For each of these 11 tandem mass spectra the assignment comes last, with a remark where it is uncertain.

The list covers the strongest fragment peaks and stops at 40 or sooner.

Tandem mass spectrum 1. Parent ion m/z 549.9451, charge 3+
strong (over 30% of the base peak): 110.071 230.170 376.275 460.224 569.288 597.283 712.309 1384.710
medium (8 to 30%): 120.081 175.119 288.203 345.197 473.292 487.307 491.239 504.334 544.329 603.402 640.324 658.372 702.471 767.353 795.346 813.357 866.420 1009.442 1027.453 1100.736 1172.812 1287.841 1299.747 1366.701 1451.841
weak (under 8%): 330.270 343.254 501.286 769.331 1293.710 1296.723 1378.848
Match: [TMT6plex]-LSNNAQNWGMQR - high
Chemical formula: C66[13C]4H111N22[15N]O21S
Monoisotopic mass: 1646.8150 Da
Mass error: -0.9 ppm
Residues the ladder does not order: S2-N3, A5-W8, G9-Q11
Marked peaks: 175.12 y1; 230.17 cleaved tag; 343.25 b1; 491.24 y4; 544.33 b3; 658.37 b4

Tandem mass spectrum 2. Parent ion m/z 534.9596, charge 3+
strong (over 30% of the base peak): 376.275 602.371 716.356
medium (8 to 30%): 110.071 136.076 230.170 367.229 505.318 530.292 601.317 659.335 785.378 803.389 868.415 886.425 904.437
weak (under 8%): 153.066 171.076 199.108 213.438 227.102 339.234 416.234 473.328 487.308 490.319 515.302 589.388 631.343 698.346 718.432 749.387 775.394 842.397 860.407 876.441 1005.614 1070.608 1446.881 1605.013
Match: [TMT6plex]-QQDFHEVNK[TMT6plex] - very high
Chemical formula: C65[13C]8H113N17[15N]2O21
Monoisotopic mass: 1601.8567 Da
Mass error: +0.1 ppm
Residues the ladder does not order: Q1-D3, F4-H5
Marked peaks: 110.07 imm H; 230.17 cleaved tag; 376.28 y1; 490.32 y2; 589.39 y3; 601.32 b3; 718.43 y4; 868.42 b5-NH3

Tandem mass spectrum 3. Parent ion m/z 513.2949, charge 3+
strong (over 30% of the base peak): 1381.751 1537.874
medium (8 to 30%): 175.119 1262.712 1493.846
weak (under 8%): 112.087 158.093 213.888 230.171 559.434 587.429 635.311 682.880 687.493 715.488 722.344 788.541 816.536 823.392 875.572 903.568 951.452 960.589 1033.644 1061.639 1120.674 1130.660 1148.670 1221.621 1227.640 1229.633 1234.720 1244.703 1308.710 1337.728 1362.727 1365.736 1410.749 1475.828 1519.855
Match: [TMT6plex]-K[TMT6plex]QTSGTSNTR - very high
Chemical formula: C57[13C]8H114N18[15N]2O22
Monoisotopic mass: 1536.8626 Da
Mass error: +0.2 ppm
Residues the ladder does not order: none
Marked peaks: 112.09 imm R-NH3; 158.09 y1-NH3; 175.12 y1; 230.17 cleaved tag; 559.43 a1; 587.43 b1; 635.31 y6; 687.49 a2; 715.49 b2; 722.34 y7; 788.54 a3; 816.54 b3; 823.39 y8; 875.57 a4; 903.57 b4; 951.45 y9; 960.59 b5; 1033.64 a6; 1061.64 b6; 1120.67 a7; 1130.66 b7-H2O; 1148.67 b7; 1234.72 a8; 1244.70 b8-H2O; 1262.71 b8; 1537.87 p

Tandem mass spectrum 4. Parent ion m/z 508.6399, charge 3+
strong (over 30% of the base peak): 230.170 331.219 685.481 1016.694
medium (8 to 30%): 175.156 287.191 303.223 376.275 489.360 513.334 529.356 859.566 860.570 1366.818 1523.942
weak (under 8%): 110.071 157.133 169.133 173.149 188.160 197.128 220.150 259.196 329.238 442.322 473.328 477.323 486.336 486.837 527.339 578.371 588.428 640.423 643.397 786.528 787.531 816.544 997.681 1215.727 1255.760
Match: [TMT6plex]-VLSNTTTTTK[TMT6plex] - high
Chemical formula: C60[13C]8H120N14[15N]2O22
Monoisotopic mass: 1522.8972 Da
Mass error: +0.4 ppm
Residues the ladder does not order: none
Marked peaks: 230.17 cleaved tag; 329.24 b1; 376.28 y1; 442.32 b2; 477.32 y2; 529.36 b3; 578.37 y3; 643.40 b4

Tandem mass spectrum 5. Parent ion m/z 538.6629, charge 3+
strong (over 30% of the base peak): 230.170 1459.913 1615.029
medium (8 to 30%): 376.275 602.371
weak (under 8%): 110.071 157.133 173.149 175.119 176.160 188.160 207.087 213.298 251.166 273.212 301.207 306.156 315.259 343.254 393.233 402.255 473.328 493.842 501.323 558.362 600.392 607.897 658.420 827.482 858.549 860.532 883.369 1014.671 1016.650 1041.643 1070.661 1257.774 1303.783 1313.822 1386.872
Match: [TMT6plex]-TIEAGIGK[TMT6plex]NPR - low
Marked peaks: 175.12 y1; 230.17 cleaved tag; 1041.64 y8

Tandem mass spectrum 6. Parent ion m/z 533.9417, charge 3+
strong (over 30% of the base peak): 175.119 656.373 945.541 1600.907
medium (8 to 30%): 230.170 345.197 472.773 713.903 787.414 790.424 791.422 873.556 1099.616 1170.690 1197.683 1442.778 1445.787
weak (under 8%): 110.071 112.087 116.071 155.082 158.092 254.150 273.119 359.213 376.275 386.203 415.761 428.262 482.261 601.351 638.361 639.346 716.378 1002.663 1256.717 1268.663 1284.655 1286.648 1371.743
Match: [TMT6plex]-EPC[Carbamidomethyl]GGQNTVPGVR - high
Chemical formula: C63[13C]4H111N20[15N]O22S
Monoisotopic mass: 1598.8038 Da
Mass error: -0.3 ppm
Residues the ladder does not order: P2-V9, P10-V12
Marked peaks: 112.09 imm R-NH3; 158.09 y1-NH3; 175.12 y1; 230.17 cleaved tag; 359.21 b1; 428.26 y4

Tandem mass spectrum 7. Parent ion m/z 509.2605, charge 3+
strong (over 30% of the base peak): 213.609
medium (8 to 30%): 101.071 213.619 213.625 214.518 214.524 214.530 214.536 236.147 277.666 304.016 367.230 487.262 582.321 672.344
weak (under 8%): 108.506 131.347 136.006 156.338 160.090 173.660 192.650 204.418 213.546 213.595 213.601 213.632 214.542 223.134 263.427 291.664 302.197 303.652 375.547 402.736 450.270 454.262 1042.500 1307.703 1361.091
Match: [TMT6plex]-HSQSGQGQSAGPR - high
Chemical formula: C58[13C]4H101N22[15N]O22
Monoisotopic mass: 1524.7596 Da
Mass error: +0.0 ppm
Residues the ladder does not order: S4-Q6, G7-Q8, S9-R13
Marked peaks: 101.07 imm Q; 291.66 b3++; 367.23 b1; 454.26 b2; 487.26 y5; 582.32 b3; 672.34 y7

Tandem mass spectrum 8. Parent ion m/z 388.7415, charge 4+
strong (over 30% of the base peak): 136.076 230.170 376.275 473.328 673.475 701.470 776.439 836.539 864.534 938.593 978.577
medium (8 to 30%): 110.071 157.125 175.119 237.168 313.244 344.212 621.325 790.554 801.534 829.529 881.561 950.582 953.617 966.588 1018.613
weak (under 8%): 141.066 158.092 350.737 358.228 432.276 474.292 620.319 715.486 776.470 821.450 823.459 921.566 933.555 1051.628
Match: [TMT6plex]-NK[TMT6plex]YNTPK[TMT6plex] - very high
Chemical formula: C62[13C]12H121N14[15N]3O18
Monoisotopic mass: 1550.9389 Da
Mass error: -1.3 ppm
Residues the ladder does not order: none
Marked peaks: 136.08 imm Y; 230.17 cleaved tag; 237.17 y2++; 344.21 b1; 376.28 y1; 473.33 y2; 673.48 a2; 701.47 b2; 836.54 a3; 864.53 b3; 950.58 a4; 978.58 b4

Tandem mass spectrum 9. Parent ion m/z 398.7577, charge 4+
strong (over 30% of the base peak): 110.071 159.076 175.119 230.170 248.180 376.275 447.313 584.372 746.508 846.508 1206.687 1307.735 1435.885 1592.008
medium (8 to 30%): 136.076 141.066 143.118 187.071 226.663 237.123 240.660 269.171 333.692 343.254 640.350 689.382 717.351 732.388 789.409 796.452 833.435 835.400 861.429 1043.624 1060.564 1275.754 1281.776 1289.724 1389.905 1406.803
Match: [TMT6plex]-SGK[TMT6plex]DLTK[TMT6plex]R - high
Chemical formula: C61[13C]12H129N16[15N]3O19
Monoisotopic mass: 1591.0026 Da
Mass error: -0.6 ppm
Residues the ladder does not order: S1-D4, L5-K7
Marked peaks: 175.12 y1; 230.17 cleaved tag; 746.51 y4; 846.51 b4; 1043.62 b6-NH3; 1592.01 p

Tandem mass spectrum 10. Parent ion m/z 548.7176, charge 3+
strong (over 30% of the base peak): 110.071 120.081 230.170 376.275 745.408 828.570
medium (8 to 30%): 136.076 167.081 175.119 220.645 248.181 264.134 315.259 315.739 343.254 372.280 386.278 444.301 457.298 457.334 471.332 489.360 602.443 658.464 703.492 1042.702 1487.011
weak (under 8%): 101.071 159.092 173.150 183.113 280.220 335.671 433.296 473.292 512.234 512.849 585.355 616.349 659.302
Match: [TMT6plex]-K[TMT6plex]ALGITLIK[TMT6plex] - very high
Chemical formula: C69[13C]12H145N14[15N]3O17
Monoisotopic mass: 1643.1318 Da
Mass error: -0.5 ppm
Residues the ladder does not order: K1-A2
Marked peaks: 230.17 cleaved tag; 376.28 y1; 386.28 b3++; 471.33 b5++; 489.36 y2; 512.85 b6-H2O++; 602.44 y3; 658.46 b2; 703.49 y4; 828.57 b4; 1042.70 b6

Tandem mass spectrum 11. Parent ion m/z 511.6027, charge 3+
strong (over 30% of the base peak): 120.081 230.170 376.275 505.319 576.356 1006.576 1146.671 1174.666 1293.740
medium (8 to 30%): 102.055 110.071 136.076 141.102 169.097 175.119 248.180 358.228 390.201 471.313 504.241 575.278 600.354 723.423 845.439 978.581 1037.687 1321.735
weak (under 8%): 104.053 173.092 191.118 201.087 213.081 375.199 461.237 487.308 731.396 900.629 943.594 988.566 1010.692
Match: [TMT6plex]-QLEMNLAEAER - high
Chemical formula: C61[13C]4H110N17[15N]O22S
Monoisotopic mass: 1531.7867 Da
Mass error: -0.3 ppm
Residues the ladder does not order: A9-E10
Marked peaks: 102.06 imm E; 104.05 imm M; 175.12 y1; 230.17 cleaved tag; 358.23 b1; 375.20 y3; 471.31 b2; 504.24 y4; 575.28 y5; 600.35 b3; 731.40 b4; 845.44 b5

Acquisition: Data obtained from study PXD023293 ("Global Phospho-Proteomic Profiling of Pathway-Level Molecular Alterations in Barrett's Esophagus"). Taxon: Homo sapiens. The proteins were cleaved with trypsin. Data were collected on Q Exactive HF-X. Multiply charged fragments may be listed at their singly charged m/z, since the data were charge-deconvoluted.